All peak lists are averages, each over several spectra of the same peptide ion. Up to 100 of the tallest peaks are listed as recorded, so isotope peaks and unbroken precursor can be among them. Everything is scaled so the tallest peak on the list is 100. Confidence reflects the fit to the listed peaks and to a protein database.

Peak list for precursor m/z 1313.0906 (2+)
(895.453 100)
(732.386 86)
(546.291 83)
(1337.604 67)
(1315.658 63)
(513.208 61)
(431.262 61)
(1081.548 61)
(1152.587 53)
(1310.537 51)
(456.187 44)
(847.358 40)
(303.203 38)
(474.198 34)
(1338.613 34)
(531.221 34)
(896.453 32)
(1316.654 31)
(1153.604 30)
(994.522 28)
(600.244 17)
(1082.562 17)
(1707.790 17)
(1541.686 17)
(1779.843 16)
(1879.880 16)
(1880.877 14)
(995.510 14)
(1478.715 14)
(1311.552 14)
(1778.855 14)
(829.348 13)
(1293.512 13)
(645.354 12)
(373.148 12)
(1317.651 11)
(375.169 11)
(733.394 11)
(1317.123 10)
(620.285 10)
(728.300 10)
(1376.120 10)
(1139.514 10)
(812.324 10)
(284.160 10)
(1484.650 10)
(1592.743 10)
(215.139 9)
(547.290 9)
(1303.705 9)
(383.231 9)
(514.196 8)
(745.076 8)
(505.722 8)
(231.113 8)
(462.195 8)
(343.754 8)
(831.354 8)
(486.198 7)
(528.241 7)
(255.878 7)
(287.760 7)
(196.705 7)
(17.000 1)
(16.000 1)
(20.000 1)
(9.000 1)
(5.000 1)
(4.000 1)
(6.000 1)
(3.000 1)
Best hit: Q[-17.0265]FNTGSQTADNYYASVYSVDQGVK (secure)
Elemental formula: C115H165N29O42 | Monoisotopic mass: 2624.1667 Da | Explained intensity: 78% | Protein match: Uncharacterized sulfatase YdeN (ydeN, P77318) | Order not fixed by the main ion series: Q1-N3, S6-Q7, G22-K24
Peak identities: a2 231.113; y3 303.203; b3 373.148; y4 431.262; b4-H2O 456.187; b4 474.198; b5-H2O 513.208; b5-NH3 514.196; b5 531.221; y5 546.291; y5 isotope 547.290; b6-H2O 600.244; y6 645.354; b7-H2O 728.300; y7 732.386; y7 isotope 733.394; b8-H2O 829.348; b8 847.358; y8 895.453; y8 isotope 896.453; y9 994.522; y9 isotope 995.510; y10 1081.548; y10 isotope 1082.562; y11 1152.587; y11 isotope 1153.604; b12-NH3 1293.512; b12 1310.537; b12 isotope 1311.552; y12 1315.658; y12 isotope 1316.654; y12 2nd isotope 1317.651; y13 1478.715; y14 1592.743; y15 1707.790; y17 1879.880; y17 isotope 1880.877

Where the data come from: The sample material stems from Escherichia coli. Fragmentation mode: HCD.